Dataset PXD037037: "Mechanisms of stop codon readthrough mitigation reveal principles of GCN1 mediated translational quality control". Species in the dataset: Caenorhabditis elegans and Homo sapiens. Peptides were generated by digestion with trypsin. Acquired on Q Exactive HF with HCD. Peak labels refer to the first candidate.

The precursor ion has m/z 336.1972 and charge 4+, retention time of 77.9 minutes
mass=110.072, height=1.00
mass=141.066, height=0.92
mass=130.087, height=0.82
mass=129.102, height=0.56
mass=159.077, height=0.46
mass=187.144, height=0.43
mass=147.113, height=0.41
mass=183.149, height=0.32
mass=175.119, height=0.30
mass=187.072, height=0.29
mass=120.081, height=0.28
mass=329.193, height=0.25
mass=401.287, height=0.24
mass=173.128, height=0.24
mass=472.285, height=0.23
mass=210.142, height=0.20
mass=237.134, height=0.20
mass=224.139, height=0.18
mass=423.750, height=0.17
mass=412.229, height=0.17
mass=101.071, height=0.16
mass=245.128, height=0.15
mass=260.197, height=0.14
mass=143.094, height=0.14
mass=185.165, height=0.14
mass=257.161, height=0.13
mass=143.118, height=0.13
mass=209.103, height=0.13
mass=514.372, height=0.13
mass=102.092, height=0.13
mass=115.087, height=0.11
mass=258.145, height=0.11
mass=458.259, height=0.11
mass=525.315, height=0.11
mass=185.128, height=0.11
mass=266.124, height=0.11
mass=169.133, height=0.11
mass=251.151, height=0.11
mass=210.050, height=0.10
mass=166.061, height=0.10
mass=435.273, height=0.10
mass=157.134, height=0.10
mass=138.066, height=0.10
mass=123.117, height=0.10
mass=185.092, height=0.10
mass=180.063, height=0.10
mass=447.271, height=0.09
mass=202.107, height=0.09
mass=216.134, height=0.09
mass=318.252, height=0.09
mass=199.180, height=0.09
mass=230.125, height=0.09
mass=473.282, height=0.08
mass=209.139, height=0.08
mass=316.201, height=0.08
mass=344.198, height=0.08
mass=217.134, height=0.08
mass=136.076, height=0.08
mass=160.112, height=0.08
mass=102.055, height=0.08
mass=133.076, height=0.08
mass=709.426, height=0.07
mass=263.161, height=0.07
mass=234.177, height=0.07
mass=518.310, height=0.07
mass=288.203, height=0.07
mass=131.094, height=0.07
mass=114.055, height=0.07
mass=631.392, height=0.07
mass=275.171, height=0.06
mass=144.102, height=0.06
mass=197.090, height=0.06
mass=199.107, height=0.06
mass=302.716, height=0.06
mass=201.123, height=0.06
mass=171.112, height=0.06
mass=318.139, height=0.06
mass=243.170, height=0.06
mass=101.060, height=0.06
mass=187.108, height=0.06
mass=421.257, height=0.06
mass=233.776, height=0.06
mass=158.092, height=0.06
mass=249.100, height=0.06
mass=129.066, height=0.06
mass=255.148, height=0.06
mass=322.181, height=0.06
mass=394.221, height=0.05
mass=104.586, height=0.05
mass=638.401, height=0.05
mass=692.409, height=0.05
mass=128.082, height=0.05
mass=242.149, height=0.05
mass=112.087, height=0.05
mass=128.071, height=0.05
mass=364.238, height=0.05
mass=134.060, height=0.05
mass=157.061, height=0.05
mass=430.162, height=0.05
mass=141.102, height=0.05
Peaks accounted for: 147.113 is y1 +K | 275.171 is y2 +Q | 412.229 is y3 +H | 525.315 is y4 +L | 263.161 is y4(2+) | 638.401 is y5 +L | 709.426 is y6 +A | 423.750 is y7(2+) +H | 473.282 is y8(2+) +V | 187.072 is b2 +AD | 129.102 is y1-18 | 130.087 is y1-17 | 257.161 is y2-18 | 258.145 is y2-17 | 394.221 is y3-18 | 692.409 is y6-17 | 159.077 is a2 | 421.257 is internal IVHA | 435.273 is internal HALL | 447.271 is internal PIVH | 518.310 is internal PIVHA | 631.392 is internal PIVHAL | 101.071 is imm. Q | 110.072 is imm. H
Top hit: ADPIVHALLHQK
Confidence in the match: 0.99
Cleavages seen: 9 of 11; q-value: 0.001; Source protein: Cullin-5 (cul-5, Q23639); Position in protein: 10-21; Measured neutral mass: 1340.760 Da; Residues the ladder does not order: A1-D2, P3-I4